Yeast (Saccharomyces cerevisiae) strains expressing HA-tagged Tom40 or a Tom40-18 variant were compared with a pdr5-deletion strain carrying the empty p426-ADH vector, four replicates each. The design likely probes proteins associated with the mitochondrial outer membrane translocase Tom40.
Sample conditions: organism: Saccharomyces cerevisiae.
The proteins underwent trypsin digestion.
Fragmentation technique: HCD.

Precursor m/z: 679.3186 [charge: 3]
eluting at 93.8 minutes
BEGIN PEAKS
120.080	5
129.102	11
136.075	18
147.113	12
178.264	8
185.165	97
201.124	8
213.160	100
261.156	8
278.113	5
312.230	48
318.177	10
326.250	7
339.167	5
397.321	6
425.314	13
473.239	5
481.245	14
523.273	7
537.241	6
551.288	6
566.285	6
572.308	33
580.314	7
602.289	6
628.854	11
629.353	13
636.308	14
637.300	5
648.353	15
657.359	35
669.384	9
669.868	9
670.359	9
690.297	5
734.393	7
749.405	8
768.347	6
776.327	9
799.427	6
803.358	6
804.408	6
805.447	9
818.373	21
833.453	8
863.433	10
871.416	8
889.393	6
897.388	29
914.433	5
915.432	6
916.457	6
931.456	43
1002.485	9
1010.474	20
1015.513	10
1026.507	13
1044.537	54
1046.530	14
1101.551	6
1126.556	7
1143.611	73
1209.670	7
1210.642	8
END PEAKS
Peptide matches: {"HAPM(ox)ISDEIYNIVM(ox)ENK": "90%"}
Chemical formula: C87H138N22O30S2 | Explained intensity: 20%
Labelled peaks:
BEGIN PEAKS
120.080	5 n/a
129.102	11 n/a
136.075	18 Imm-Y
147.113	12 y1
178.264	8 n/a
185.165	97 n/a
201.124	8 n/a
213.160	100 n/a
261.156	8 y2
278.113	5 n/a
312.230	48 n/a
318.177	10 n/a
326.250	7 n/a
339.167	5 n/a
397.321	6 n/a
425.314	13 n/a
473.239	5 y4-64
481.245	14 n/a
523.273	7 n/a
537.241	6 y4
551.288	6 n/a
566.285	6 b5
572.308	33 y5-64
580.314	7 n/a
602.289	6 n/a
628.854	11 n/a
629.353	13 n/a
636.308	14 y5
637.300	5 n/a
648.353	15 n/a
657.359	35 n/a
669.384	9 n/a
669.868	9 n/a
670.359	9 n/a
690.297	5 n/a
734.393	7 n/a
749.405	8 y6
768.347	6 b7
776.327	9 n/a
799.427	6 n/a
803.358	6 n/a
804.408	6 n/a
805.447	9 n/a
818.373	21 n/a
833.453	8 n/a
863.433	10 y7
871.416	8 n/a
889.393	6 n/a
897.388	29 b8
914.433	5 y15(2+)
915.432	6 n/a
916.457	6 n/a
931.456	43 n/a
1002.485	9 n/a
1010.474	20 b9
1015.513	10 n/a
1026.507	13 y8
1044.537	54 n/a
1046.530	14 n/a
1101.551	6 n/a
1126.556	7 n/a
1143.611	73 n/a
1209.670	7 n/a
1210.642	8 n/a
END PEAKS